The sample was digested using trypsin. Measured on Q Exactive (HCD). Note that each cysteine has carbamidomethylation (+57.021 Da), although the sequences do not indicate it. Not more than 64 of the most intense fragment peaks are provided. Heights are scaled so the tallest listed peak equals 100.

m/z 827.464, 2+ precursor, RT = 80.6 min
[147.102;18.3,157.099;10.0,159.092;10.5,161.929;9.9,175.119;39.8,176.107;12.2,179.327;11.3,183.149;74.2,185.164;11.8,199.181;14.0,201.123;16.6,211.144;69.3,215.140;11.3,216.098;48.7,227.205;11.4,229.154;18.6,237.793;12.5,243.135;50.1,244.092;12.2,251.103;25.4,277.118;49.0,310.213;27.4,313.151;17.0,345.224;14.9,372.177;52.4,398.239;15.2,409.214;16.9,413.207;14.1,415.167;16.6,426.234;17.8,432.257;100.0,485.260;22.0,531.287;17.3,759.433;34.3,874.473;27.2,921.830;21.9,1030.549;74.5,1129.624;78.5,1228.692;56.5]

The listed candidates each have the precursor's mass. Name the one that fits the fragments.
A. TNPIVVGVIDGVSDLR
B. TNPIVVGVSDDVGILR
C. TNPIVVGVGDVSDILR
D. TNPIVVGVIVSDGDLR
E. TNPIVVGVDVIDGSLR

It is E, TNPIVVGVDVIDGSLR. How many b and y ions does each candidate match? 8 for A, 8 for B, 8 for C, 8 for D and 10 for E.

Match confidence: 99%
Fragment assignments:
432.257: y4
1129.624: y11
1030.549: y10
183.149: internal PI-CO
211.144: internal PI
1228.692: y12
216.098: b2
175.119: y1
759.433: y7
310.213: internal PIV
874.473: y8
426.234: b4
313.151: b3
409.214: b4-NH3
201.123: internal SL
398.239: a4
157.099: internal VG